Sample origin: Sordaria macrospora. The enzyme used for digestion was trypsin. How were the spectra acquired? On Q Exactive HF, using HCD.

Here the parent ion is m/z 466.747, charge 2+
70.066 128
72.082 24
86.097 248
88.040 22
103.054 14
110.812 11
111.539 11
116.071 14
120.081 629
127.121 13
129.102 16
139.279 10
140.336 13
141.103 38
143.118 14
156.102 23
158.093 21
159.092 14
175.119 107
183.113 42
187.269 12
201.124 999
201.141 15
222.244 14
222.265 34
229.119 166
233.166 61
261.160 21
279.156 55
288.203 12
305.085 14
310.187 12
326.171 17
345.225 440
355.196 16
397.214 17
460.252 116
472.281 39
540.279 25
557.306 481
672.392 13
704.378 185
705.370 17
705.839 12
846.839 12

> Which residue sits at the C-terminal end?
The residue is arginine (R).

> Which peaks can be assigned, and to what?
y1 +R (175.119), y2 +I (288.203), y3 +G (345.225), y4 +D (460.252), y5 +P (557.306), y5^2 (279.156), y6 +F (704.378), b2 +DI (229.119), y1-NH3 (158.093), y5-NH3 (540.279), a1 (88.040), a2 (201.124), int IF-CO (233.166), int IF (261.160), P immonium (70.066), L/I immonium (86.097), F immonium (120.081)

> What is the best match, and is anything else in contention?
DIFPDGIR, probability 0.99